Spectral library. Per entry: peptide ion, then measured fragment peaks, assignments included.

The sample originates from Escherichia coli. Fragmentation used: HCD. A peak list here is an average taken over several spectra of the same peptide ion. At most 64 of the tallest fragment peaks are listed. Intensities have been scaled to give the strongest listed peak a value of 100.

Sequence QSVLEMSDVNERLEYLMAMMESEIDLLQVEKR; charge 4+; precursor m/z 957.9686
280.131 14
297.158 50 b3-18
298.141 15 b3-17
303.216 39 y2
315.169 49 b3
383.233 29
410.243 13 b4-18
411.227 38 b4-17
432.260 26 y3
443.283 16 y7^2+
531.330 26 y4
539.287 11 b5-18
540.272 26 b5-17
557.338 15 y9^2+
573.329 33
659.391 51 y5
665.378 21 y11^2+
711.345 13
729.897 12 y12^2+
740.347 14
762.371 21
772.477 50 y6
776.867 15
795.420 21 y13^2+
841.390 14
860.938 16 y14^2+
885.562 42 y7
888.424 14 b15-18^2+
896.458 19 y15^2+
897.448 12
897.931 12
944.971 25 b16-18^2+
949.471 16
953.475 38 p-18^4+
953.723 73 p-17^4+
953.972 90 b16^2+
961.979 15 y16^2+
980.503 13 y24^3+
1000.586 100 y8
1010.489 20 b17-18^2+
1018.531 12 y17^2+
1019.514 23
1046.006 42 b18-18^2+
1091.543 39 y27^3+
1111.525 23 b19-18^2+
1113.676 63 y9
1128.879 13
1134.558 41 y28^3+
1172.247 23 y29^3+
1205.598 22
1242.736 33
1243.719 21
1329.749 74 y11
1349.612 12 b23-18^2+
1351.647 13
1421.695 13
1458.792 55 y12
1463.667 12 b25-18^2+
1493.656 25
1553.739 12
1589.830 41 y13
1592.780 12
1720.870 19 y14
1791.902 14 y15
Chance of being right: 99%

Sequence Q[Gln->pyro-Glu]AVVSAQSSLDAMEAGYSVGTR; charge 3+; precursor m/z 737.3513
155.082 9 a2
157.134 14
159.092 9
169.098 10
169.134 8
171.113 10 int. AV
173.092 9
173.129 9 int. SL-28
175.120 27 y1
183.077 10 b2
183.150 18
185.129 12
185.165 14
197.129 14
199.072 8
199.181 10
200.140 9
201.124 15 int. SL
211.145 16
212.104 26
213.089 17
213.124 85
215.140 31
216.098 9 int. QS
226.119 10 int. SVG-18
227.103 11
228.135 8
229.118 8 int. LD
229.156 100
230.114 40
243.135 13
244.130 20 int. SVG
254.150 22 a3
282.146 32 b3
333.189 26 y3
353.220 36 a4
381.214 39 b4
415.221 17
440.253 21 a5
450.237 21 b5-18
468.248 19 b5
510.331 16
517.175 16
519.291 40 y5
521.274 14 b6-18
527.279 10
573.728 17
662.671 21
682.355 31 y6
692.360 19
729.290 20
739.376 98 y7
754.377 9 b8
810.413 75 y8
821.403 20
939.455 56 y9
947.494 8
993.502 16
1070.495 27 y10
1141.534 19 y11
1256.561 24 y12
1369.641 9 y13
1456.669 9 y14
1543.703 9 y15
Chance of being right: 99%

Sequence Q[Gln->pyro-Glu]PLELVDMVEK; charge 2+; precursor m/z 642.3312
92.605 5
102.055 16 immonium E
104.053 9 immonium M
110.071 4
120.081 11
129.102 16 y1-18
130.086 12 y1-17
136.076 4
147.113 27 y1
175.119 3
181.097 34 a2
185.165 5 int. LV-28
197.128 5
201.123 3 int. VE-28
203.121 4 int. MV-28
209.092 50 b2
213.159 4 int. LV
215.104 5 int. VD
215.139 35
219.079 4 int. DM-28
226.107 3
229.118 7 int. VE
231.116 4 int. MV
240.134 8
244.137 10
247.074 15 int. DM
258.145 32 y2-18
276.155 44 y2
294.181 54 a3
310.212 10
322.176 17 b3
328.186 14 int. LVD
347.145 3
356.218 17 int. LEL
360.158 4 int. MVE
375.223 29 y3
383.228 4
417.217 5
423.223 29 a4
431.232 4
433.207 6 b4-18
439.218 7
445.211 8 int. VDMV
451.218 74 b4
457.229 3 int. ELVD
459.227 12 int. LVDM
475.185 9 int. DMVE
506.264 37 y4
518.297 8
530.301 3
546.294 4 b5-18
558.295 6
564.302 19 b5
570.253 3
574.253 4
588.268 6
621.291 81 y5
663.372 5 b6
720.359 100 y6
833.443 89 y7
944.474 16 y8-18
962.485 26 y8
1039.549 4
1075.569 12 y9
Chance of being right: 99%

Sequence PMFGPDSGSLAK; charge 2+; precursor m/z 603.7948
84.045 16
84.081 16 immonium K-17
86.097 50 immonium L/I
101.071 17
102.055 10
104.053 10 immonium M
110.072 17
120.081 18 immonium F
124.449 15
124.459 17
124.466 16
124.477 17
124.488 14
124.495 18
124.506 16
124.516 20
124.524 28
124.529 15
124.541 13
124.546 40
124.556 16
124.572 12
127.087 11
129.102 25 y1-18
130.065 12
130.086 10 y1-17
136.076 36
141.102 10
147.113 21 y1
153.102 75
159.092 26
169.097 9
169.133 10
175.090 10
175.119 19
179.048 16
188.070 9
201.105 100 a2
227.102 12
229.100 64 b2
240.098 14
241.133 17
251.121 9
255.108 16
258.160 29
262.151 19
268.165 9
272.135 9
301.789 21
310.152 9
311.134 25
374.176 9
376.168 9 b3
402.176 10
489.293 18
505.252 10
533.245 37
562.320 14 y6
774.398 15 y8
808.383 29
831.420 32 y9
923.409 12
978.489 37 y10
1109.526 9 y11
Chance of being right: 99%